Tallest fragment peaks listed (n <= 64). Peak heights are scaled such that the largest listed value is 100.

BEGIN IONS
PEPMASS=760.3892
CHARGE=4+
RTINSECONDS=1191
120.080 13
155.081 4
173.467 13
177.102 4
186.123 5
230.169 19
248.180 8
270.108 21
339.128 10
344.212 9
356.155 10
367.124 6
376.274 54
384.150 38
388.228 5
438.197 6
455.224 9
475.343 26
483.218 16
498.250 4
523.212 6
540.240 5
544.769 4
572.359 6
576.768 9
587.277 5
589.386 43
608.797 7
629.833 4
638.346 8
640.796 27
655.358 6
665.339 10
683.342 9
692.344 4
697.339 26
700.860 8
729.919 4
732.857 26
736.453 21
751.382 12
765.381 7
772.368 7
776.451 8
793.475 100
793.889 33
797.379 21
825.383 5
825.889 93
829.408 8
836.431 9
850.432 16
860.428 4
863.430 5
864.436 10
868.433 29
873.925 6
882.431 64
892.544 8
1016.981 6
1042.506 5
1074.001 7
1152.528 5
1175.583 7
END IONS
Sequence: [+229.1629]-SVEM[+15.9949]HH[+57.0215]EQLAEGLPGDNVGFNVK[+229.1629] - tentative; [+229.1629]-SVEM[+15.9949]HHE[+57.0215]QLAEGLPGDNVGFNVK[+229.1629] - doubtful
Too few site-determining ions to place the modification firmly.
Observed mass: 3037.528 Da
Assigned peaks, taking the likeliest candidate: 376.27 = y1, 475.34 = y2, 589.39 = y3, 736.45 = y4, 793.48 = y5, 892.54 = y6, 638.35 = y10++, 692.34 = b4, 829.41 = b5, 1152.53 = b7, 576.77 = b7++, 640.80 = b8++, 697.34 = b9++, 732.86 = b10++, 797.38 = b11++, 825.89 = b12++, 882.43 = b13++, 1016.98 = b16++, 1074.00 = b17++, 572.36 = y3-NH3, 776.45 = y5-NH3, 629.83 = y10-NH3++, 873.93 = b13-NH3++, 155.08 = internal PG, 270.11 = internal PGD, 384.15 = internal PGDN, 483.22 = internal PGDNV, 540.24 = internal PGDNVG, 120.08 = F immonium, 230.17 = intact tag

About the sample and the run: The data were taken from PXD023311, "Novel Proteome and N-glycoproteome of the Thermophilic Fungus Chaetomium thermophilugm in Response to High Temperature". In terms of species, the sample is from Thermochaetoides thermophila. The sample: strain: CGMCC 3.17990; material: mycelium; medium: CCM medium; time: 3 days growth; temperature: 30, 50 and 55 °C mixed in one TMT set; fraction: 14. Digestion: trypsin. Recorded with HCD fragmentation (instrument: Q Exactive Plus).